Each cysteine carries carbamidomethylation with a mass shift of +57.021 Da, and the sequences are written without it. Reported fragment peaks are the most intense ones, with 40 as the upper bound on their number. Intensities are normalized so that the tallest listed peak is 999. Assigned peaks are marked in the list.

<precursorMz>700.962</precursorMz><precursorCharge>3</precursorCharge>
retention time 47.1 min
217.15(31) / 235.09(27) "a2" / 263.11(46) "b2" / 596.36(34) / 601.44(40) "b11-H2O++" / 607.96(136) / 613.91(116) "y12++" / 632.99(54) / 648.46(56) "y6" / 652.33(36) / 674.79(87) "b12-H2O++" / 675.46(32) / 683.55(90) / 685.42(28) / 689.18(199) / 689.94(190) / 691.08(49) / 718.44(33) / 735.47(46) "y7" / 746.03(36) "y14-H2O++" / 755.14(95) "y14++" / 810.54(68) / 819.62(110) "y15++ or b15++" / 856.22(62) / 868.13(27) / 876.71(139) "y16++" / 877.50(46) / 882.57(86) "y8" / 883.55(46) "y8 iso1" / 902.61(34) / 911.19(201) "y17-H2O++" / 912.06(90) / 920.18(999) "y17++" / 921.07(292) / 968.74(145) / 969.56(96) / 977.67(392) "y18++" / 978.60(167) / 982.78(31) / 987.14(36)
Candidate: FDSNEEDSASVFSPSFGLK + a calcium ion in place of two protons (+37.947 Da) (site open), probability 0.90
Source protein: DNA topoisomerase 2-beta (TOP2B, Q02880); Position in protein: 1464-1482; Organism: Homo sapiens; Observed mass: 2099.864 Da

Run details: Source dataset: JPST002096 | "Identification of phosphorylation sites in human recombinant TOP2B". Sample species: Homo sapiens. In vitro kinase assay, SDS-PAGE, TOP2B band excised; in-gel reduction (TCEP), alkylation (iodoacetamide), trypsin digestion; nano C18 LC, 60 min gradient; LTQ-Orbitrap Velos Pro, positive mode, top-10 data-dependent CID; Mascot phosphosite search. enzyme=trypsin. Fragmented using CID. Fragment m/z values are accurate only to about 0.5.